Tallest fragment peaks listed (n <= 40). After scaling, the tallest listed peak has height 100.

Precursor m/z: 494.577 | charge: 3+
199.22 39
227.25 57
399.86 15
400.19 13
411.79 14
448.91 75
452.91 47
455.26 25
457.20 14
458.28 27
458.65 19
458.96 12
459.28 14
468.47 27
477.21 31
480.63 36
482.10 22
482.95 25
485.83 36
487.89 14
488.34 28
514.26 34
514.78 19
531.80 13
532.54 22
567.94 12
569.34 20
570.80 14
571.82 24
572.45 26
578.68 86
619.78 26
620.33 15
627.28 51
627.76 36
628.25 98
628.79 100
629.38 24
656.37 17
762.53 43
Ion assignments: 569.34 (y5); 656.37 (y6); 514.26 (y9 2+); 571.82 (y10 2+); 628.25 (y11 2+); 227.25 (b2); 455.26 (b4); 485.83 (b9 2+); 399.86 (y7-H2O 2+); 199.22 (a2)
Interpretation: LLIDPNC[+57.0215]SGH[+15.9949]SPR
Estimated confidence: 0.30
Lower-ranked matches: LLIDPNC[+57.0215]SGHSP[+15.9949]R (prob. 0.10); none of these (prob. 0.60)
The peaks do not settle the modification site.
Precursor neutral mass: 1480.709 Da

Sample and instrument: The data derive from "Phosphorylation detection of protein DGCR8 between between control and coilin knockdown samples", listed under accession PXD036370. Sampled organism(s): Homo sapiens. Recorded for this sample: material: DGCR8 protein gel band; genotype: coilin knockdown; extract: in-gel tryptic digest. The protease here was trypsin. Fragmentation by CID; spectra measured on Orbitrap Fusion. Fragments were measured at unit resolution, so match them within 0.5 m/z.